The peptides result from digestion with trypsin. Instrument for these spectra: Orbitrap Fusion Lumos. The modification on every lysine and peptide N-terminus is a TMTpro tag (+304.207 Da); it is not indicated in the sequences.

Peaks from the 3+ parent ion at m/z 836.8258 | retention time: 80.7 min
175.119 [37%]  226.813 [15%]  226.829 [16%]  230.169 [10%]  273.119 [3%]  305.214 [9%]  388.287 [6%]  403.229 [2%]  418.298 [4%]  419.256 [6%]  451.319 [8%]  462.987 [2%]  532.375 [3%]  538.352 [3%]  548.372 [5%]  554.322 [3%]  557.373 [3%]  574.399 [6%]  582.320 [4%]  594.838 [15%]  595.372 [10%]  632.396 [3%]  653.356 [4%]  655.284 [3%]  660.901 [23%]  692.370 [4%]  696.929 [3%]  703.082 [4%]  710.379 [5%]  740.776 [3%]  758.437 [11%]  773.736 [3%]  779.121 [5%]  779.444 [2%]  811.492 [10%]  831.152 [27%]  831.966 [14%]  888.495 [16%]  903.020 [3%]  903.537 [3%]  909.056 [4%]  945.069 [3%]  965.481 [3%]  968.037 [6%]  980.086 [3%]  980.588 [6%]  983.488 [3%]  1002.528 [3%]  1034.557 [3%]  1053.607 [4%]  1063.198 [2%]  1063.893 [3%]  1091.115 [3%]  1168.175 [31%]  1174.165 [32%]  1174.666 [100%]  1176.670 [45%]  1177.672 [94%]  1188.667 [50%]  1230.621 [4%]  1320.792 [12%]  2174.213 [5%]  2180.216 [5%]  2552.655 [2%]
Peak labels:
ion	m/z
y1	175.119
y2-NH3	273.119
cleaved tag	305.214
y3	403.229
b1	418.298
b2-NH3	557.373
b2	574.399
b8(2+)	594.838
y9(2+)	660.901
y6	692.370
precursor-NH3(3+)	831.152
y8	888.495
b5	903.537
b11(2+)	909.056
y15(2+)	968.037
b13(2+)	980.086
b13(2+) isotope	980.588
b8	1188.667
y9	1320.792
Top candidate: LRPMTGLDKPVAAFLDR
Confidence in the match: 99%
Mods: only the fixed ones
Formula: C101[13C]14H192N26[15N]4O29S
Explained intensity: 31%
Backbone bonds with an ion: 9 of 16
Precursor neutral mass: 2507.456 Da
Stretches of unproven order: P3-T5, G6-D8, P10-V11, L15-D16
Likely interfering peptide: NYAGWSFVKPEDFGHLQYGSK [z=4] - y1 451.319, y2 538.352, b2 582.320, y3 595.372, b3 653.356, b4 710.379, y4 758.437, b6 983.488